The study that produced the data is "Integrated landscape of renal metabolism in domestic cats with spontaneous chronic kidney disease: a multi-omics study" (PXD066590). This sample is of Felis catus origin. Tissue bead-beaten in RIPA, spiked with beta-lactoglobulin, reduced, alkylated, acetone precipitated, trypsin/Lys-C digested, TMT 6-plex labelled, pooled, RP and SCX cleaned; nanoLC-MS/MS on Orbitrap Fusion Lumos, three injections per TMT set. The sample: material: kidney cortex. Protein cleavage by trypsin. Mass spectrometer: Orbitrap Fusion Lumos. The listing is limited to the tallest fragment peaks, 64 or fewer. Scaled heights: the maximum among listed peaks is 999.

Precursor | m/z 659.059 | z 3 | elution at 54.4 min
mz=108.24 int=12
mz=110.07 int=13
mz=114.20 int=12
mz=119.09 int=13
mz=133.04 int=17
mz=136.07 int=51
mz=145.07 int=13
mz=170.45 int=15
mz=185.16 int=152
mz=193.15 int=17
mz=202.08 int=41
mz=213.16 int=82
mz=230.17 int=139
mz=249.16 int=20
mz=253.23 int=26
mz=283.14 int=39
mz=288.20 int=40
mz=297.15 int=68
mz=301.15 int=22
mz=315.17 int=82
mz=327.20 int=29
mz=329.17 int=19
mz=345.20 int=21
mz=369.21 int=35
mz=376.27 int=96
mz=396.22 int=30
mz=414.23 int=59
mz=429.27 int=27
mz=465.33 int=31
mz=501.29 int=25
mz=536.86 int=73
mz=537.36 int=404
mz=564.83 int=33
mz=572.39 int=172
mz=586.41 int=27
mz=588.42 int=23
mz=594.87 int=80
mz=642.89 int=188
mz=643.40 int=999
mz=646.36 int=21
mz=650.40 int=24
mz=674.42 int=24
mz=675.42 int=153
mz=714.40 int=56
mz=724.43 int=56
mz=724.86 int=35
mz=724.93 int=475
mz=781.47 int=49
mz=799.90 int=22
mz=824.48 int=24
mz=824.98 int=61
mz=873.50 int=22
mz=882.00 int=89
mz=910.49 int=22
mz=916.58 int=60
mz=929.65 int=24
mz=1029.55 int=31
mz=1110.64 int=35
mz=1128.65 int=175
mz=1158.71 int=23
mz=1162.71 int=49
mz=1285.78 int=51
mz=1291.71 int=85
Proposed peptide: LVNSLYPDGSK[+229.1629]PVK[+229.1629]
Probability correct: 0.99
Modified residues: a TMT 6/10/11-plex tag on K11 and a TMT 6/10/11-plex tag on K14
Molecular formula: C85[13C]8H153N19[15N]2O25
Backbone bonds with an ion: 10 of 13
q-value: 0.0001
Protein match: Transgelin (TAGLN, A0ABI8ADB1)
Location: 94-107
Stretches of unproven order: L1-V2, G9-S10, P12-V13
Assignments:
mz=108.24 int=12 <?>
mz=110.07 int=13 <?>
mz=114.20 int=12 <?>
mz=119.09 int=13 <?>
mz=133.04 int=17 <?>
mz=136.07 int=51 <immonium Y>
mz=145.07 int=13 <?>
mz=170.45 int=15 <?>
mz=185.16 int=152 <a2>
mz=193.15 int=17 <?>
mz=202.08 int=41 <NS internal>
mz=213.16 int=82 <b2>
mz=230.17 int=139 <intact tag>
mz=249.16 int=20 <?>
mz=253.23 int=26 <?>
mz=283.14 int=39 <VNS-H2O internal>
mz=288.20 int=40 <?>
mz=297.15 int=68 <NSL-H2O internal>
mz=301.15 int=22 <VNS internal>
mz=315.17 int=82 <NSL internal>
mz=327.20 int=29 <b3>
mz=329.17 int=19 <?>
mz=345.20 int=21 <?>
mz=369.21 int=35 <?>
mz=376.27 int=96 <y1>
mz=396.22 int=30 <b4-H2O>
mz=414.23 int=59 <b4>
mz=429.27 int=27 <?>
mz=465.33 int=31 <y4++>
mz=501.29 int=25 <?>
mz=536.86 int=73 <?>
mz=537.36 int=404 <y6++>
mz=564.83 int=33 <?>
mz=572.39 int=172 <y3>
mz=586.41 int=27 <?>
mz=588.42 int=23 <?>
mz=594.87 int=80 <y7++>
mz=642.89 int=188 <?>
mz=643.40 int=999 <y8++>
mz=646.36 int=21 <?>
mz=650.40 int=24 <?>
mz=674.42 int=24 <?>
mz=675.42 int=153 <?>
mz=714.40 int=56 <PDGSK[+229.1629] internal>
mz=724.43 int=56 <?>
mz=724.86 int=35 <?>
mz=724.93 int=475 <y9++>
mz=781.47 int=49 <y10++>
mz=799.90 int=22 <?>
mz=824.48 int=24 <?>
mz=824.98 int=61 <y11++>
mz=873.50 int=22 <?>
mz=882.00 int=89 <y12++>
mz=910.49 int=22 <?>
mz=916.58 int=60 <?>
mz=929.65 int=24 <y4>
mz=1029.55 int=31 <?>
mz=1110.64 int=35 <?>
mz=1128.65 int=175 <?>
mz=1158.71 int=23 <?>
mz=1162.71 int=49 <?>
mz=1285.78 int=51 <y8>
mz=1291.71 int=85 <?>